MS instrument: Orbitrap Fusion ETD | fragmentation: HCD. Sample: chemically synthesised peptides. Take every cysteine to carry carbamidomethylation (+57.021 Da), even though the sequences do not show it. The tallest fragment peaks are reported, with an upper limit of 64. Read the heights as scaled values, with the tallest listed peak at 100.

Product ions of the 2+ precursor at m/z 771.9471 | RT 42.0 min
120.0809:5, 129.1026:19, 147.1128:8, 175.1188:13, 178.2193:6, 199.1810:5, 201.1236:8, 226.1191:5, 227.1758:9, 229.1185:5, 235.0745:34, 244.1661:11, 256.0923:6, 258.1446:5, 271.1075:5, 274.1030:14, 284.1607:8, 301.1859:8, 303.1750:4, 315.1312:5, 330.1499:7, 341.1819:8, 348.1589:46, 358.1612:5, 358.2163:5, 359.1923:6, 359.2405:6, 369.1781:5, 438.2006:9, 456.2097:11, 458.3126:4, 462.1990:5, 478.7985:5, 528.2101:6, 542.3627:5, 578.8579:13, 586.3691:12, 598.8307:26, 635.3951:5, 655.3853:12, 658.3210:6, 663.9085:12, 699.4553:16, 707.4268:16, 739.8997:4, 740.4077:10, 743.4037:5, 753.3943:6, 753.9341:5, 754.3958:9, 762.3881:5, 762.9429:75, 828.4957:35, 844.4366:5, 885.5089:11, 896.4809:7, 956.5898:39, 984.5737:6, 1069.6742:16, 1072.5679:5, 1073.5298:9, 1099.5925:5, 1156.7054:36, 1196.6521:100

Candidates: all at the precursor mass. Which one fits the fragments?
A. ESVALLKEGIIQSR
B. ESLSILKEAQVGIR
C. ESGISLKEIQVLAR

Answer: C
Matched ions (b and y): 5 for A, 4 for B and 16 for C.

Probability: 99%
Annotation:
y1	175.12
IS internal	201.12
b3-H2O	256.09
KE internal	258.14
b3	274.10
y3	359.24
b4-H2O	369.18
b5-H2O	456.21
y4	458.31
y8^2+	478.80
y10^2+	578.86
y5	586.37
y11^2+	635.40
y12^2+	663.91
y6	699.46
y13^2+	707.43
parent-H2O^2+	762.94
y7	828.50
b8	844.44
y8	956.59
y9	1069.67
y10	1156.71